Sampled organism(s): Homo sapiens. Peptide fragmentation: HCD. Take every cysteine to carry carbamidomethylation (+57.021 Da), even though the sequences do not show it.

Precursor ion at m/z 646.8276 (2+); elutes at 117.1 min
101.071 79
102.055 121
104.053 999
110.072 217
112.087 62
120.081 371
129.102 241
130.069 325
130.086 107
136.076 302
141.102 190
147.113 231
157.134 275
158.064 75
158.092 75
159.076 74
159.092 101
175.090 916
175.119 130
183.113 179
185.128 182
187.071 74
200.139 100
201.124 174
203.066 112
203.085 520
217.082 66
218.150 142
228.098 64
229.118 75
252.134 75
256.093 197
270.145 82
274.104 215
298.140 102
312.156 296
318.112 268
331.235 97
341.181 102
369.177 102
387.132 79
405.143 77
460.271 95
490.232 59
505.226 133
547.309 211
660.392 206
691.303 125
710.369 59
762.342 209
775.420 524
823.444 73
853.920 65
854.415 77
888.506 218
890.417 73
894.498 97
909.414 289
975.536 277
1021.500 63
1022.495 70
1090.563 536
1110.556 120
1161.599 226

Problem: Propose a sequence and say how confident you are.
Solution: MADSLDLSELAK
Probability correct: 0.99

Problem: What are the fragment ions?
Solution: 104.053 = imm M; 175.090 = a2; 1090.563 = y10; 775.420 = y7; 203.085 = b2; 975.536 = y9; 157.134 = int(LA-CO); 318.112 = b3; 129.102 = y1-H2O; 147.113 = y1; 1161.599 = y11; 888.506 = y8; 274.104 = int(ADS); 547.309 = y5; 660.392 = y6; 256.093 = int(ADS-H2O); 185.128 = int(LA); 201.124 = y2-NH3; 218.150 = y2; 102.055 = imm E; 203.066 = int(DS); 130.086 = y1-NH3; 200.139 = y2-H2O; 331.235 = y3; 387.132 = b4-H2O; 405.143 = b4; 229.118 = int(LD); 187.071 = int(AD); 159.076 = int(AD-CO); 217.082 = int(SE)

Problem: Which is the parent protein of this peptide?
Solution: ARF GTPase-activating protein GIT1 (GIT1, Q9Y2X7), residues 251 to 262.